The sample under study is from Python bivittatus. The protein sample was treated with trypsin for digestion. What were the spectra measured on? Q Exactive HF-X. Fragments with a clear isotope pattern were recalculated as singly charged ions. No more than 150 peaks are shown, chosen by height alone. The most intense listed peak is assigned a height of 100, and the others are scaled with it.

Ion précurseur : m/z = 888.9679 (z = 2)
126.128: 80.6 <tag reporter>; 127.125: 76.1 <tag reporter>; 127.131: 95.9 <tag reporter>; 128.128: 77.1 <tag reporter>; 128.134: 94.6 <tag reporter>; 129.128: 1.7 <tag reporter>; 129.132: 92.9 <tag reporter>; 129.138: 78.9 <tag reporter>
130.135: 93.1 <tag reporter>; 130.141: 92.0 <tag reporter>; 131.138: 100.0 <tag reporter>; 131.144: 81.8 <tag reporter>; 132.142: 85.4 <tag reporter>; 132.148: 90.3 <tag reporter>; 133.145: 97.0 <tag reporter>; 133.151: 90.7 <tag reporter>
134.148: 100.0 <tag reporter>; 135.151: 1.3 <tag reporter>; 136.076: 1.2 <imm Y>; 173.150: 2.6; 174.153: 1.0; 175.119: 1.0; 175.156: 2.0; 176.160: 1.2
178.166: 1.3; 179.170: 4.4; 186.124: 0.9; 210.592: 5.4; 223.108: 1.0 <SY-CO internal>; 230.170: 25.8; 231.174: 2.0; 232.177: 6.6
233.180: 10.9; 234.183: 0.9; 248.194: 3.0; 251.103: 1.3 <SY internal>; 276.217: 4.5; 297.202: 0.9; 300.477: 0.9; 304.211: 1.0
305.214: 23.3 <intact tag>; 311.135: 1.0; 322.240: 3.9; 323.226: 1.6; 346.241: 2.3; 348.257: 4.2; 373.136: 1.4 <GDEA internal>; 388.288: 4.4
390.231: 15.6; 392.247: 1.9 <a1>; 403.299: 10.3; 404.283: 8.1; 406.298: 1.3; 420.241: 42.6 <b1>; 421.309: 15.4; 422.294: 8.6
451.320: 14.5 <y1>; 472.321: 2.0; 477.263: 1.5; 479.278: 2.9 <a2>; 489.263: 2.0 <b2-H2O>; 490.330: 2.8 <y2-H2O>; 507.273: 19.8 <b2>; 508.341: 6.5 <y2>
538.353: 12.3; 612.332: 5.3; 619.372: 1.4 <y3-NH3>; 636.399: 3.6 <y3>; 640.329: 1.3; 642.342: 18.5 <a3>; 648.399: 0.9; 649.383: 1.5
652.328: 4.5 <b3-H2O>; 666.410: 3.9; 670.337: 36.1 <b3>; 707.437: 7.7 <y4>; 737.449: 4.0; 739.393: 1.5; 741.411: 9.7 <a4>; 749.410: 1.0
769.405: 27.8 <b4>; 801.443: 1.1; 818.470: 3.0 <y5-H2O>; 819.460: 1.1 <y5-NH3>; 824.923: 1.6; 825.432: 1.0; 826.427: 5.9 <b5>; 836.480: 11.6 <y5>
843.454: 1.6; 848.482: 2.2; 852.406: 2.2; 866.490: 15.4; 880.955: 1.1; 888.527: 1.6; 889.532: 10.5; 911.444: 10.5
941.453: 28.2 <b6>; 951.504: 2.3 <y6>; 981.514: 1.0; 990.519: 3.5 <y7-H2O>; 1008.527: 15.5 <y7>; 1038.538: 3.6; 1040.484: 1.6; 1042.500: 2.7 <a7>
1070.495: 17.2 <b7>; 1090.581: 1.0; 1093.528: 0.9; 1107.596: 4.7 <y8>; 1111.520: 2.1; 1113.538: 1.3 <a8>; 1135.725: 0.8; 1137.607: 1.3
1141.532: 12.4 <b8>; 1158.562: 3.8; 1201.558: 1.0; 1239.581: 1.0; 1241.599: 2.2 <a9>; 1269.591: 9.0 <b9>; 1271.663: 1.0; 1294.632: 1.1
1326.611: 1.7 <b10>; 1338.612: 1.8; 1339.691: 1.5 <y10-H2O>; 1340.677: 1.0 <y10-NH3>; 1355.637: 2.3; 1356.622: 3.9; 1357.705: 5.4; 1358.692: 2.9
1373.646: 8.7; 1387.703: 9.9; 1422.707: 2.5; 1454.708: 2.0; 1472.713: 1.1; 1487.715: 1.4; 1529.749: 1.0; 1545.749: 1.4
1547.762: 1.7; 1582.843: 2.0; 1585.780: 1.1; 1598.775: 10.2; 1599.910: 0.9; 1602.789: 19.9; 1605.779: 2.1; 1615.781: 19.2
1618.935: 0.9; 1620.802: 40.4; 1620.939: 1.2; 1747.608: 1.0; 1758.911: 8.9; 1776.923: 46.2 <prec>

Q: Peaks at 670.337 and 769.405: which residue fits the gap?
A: Observed 99.068, residue mass 99.068, matched to valine (V).

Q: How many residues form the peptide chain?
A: Number of residues: 11.

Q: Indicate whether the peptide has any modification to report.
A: Yes; a TMTpro tag on the N-terminus and a TMTpro tag on K11.

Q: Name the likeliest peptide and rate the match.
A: [+304.2071]-DSYVGDEAQGK[+304.2071]
Confidence in the match: 99%

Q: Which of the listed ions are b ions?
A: b1, b2, b3, b4, b5, b6, b7, b8, b9 and b10.

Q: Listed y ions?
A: y1, y2, y3, y4, y5, y6, y7 and y8.

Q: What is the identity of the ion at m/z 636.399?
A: The peak at m/z 636.399 is assigned to y3, which represents the last 3 residues (QGK), charge 1+.

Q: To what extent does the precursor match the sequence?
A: Compared with the calculated m/z (888.9666), the error amounts to +1.4 ppm.